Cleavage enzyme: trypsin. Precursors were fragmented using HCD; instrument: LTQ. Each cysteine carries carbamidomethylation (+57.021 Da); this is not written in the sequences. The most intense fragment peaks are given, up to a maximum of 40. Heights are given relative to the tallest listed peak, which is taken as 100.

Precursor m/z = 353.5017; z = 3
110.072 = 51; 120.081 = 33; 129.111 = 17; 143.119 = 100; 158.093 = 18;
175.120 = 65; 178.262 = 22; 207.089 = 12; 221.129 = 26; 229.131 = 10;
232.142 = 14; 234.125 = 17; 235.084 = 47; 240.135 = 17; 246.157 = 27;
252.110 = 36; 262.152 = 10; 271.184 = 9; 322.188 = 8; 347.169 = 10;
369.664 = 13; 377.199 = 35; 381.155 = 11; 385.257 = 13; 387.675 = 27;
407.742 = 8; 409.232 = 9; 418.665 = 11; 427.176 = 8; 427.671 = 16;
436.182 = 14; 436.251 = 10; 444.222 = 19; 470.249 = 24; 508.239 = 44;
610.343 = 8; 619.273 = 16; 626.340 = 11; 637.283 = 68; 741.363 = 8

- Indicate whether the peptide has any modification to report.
  None.

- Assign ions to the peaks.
  175.120: y1 +R
246.157: y2 +A
377.199: y3 +M
508.239: y4 +M
637.283: y5 +E
387.675: y6^2+ +H
158.093: y1-NH3
229.131: y2-NH3
619.273: y5-H2O
436.182: y7-NH3^2+
143.119: a2
252.110: int NH
381.155: int NHE
110.072: immonium H

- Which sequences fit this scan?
  GLNHEMMAR
Probability correct: 0.99
Competing matches: n/a

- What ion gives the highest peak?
  That peak, m/z 143.119, is a2: the first 2 residues (GL), charge 1+, minus CO.

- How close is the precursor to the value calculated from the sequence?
  Theoretical m/z = 353.5005, thus error = +3.3 ppm.